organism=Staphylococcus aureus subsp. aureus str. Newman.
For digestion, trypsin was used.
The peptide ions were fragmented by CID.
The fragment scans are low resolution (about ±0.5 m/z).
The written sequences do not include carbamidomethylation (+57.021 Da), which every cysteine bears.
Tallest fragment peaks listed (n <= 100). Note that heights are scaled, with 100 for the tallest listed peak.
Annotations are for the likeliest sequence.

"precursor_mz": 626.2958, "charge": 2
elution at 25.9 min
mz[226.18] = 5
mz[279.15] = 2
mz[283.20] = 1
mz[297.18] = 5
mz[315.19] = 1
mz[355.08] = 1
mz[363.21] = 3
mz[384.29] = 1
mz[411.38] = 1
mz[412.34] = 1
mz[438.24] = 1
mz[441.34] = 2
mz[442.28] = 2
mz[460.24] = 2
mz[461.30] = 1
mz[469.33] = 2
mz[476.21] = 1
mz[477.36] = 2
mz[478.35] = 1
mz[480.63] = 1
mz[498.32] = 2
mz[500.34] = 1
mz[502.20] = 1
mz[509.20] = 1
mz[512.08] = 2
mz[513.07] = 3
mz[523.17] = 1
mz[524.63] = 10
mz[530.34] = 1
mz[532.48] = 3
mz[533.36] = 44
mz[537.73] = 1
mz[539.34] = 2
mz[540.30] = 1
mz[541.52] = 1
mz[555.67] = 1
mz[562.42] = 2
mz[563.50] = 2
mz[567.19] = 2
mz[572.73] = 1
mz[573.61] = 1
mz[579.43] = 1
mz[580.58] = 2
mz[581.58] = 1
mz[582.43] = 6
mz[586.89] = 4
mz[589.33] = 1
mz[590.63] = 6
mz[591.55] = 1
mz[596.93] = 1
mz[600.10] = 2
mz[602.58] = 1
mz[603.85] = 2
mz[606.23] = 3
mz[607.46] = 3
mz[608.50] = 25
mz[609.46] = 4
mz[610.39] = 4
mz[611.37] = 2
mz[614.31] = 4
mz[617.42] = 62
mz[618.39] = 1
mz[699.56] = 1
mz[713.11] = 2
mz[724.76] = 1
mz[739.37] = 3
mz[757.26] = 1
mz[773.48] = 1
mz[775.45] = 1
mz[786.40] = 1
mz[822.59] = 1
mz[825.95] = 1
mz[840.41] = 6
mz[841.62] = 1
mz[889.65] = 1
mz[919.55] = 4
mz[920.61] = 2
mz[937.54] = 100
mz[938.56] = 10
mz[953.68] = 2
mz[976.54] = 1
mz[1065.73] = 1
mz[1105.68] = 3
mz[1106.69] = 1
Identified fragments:
mz,ion
363.21,y3
477.36,y4
739.37,y6
840.41,y7
937.54,y8
533.36,y9²⁺
1105.68,b10
606.23,y5-H2O
919.55,y8-H2O
524.63,y9-H2O²⁺
297.18,b3-H2O
610.39,b6-H2O
617.42,p-H2O²⁺
920.61,y8-H2O isotope
938.56,y8 isotope
1106.69,b10 isotope
What it could be:
#1 ADKPTDFNSEK, probability 0.99
PTMs: none
Explained intensity: 65%
Bonds covered: 7 of 10
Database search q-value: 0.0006
Residues the ladder does not order: A1-D2, D6-F7, S9-E10